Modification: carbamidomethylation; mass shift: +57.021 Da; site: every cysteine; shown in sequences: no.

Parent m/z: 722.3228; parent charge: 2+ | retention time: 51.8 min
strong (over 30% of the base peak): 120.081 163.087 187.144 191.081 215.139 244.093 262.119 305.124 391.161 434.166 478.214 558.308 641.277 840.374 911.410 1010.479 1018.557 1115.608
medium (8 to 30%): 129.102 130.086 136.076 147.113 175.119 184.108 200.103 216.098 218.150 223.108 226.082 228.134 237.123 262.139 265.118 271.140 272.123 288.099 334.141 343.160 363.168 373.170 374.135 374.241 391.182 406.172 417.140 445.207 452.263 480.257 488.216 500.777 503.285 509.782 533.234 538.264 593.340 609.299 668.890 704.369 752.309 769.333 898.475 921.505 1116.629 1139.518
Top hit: (carb)-FNEVAAQYSEDK
Match confidence: 99%
Mods: carbamylation on the N-terminus | Monoisotopic mass: 1442.6314 Da | Mass error: -0.2 ppm | Cleavages seen: 11 of 11 | Protein: Peptidyl-prolyl cis-trans isomerase NIMA-interacting 4 (PIN4, Q9Y237) | Protein positions: 64-75 | Stretches of unproven order: none
Fragment assignments:
ion	m/z
y1	147.113
y2	262.139
y3	391.182
y4	478.214
y5	641.277
y6	769.333
y7	840.374
y8	911.410
y9	1010.479
y10	1139.518
b1	191.081
b2	305.124
b3	434.166
b4	533.234
y1-H2O	129.102
y1-NH3	130.086
y3-H2O	373.170
y6-NH3	752.309
b2-NH3	288.099
b3-NH3	417.140
a1	163.087
a3	406.172
internal AQ	200.103
internal NE-CO	216.098
internal NE-H2O	226.082
internal NE	244.093
internal AAQ	271.140
internal NEV	343.160
internal AQY	363.168
immonium F	120.081
immonium Y	136.076
Further peaks fit a co-eluting peptide: TLNPPGTFLEGVAK (2+, m/z 722.40): b2 215.139, y2 218.150, y4 374.241, y5 503.285, y9 921.505, y10 1018.557, y11 1115.608

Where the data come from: Sample source (organism): Homo sapiens. The sample: clinical group: histologically normal; time: adult; material: monocytes; extract: basic reversed-phase peptide fractionation; method: basic reversed-phase fractionation, LTQ Orbitrap Elite; fraction: 23. The peptides come from proteins digested with trypsin. Peptides were fragmented with HCD.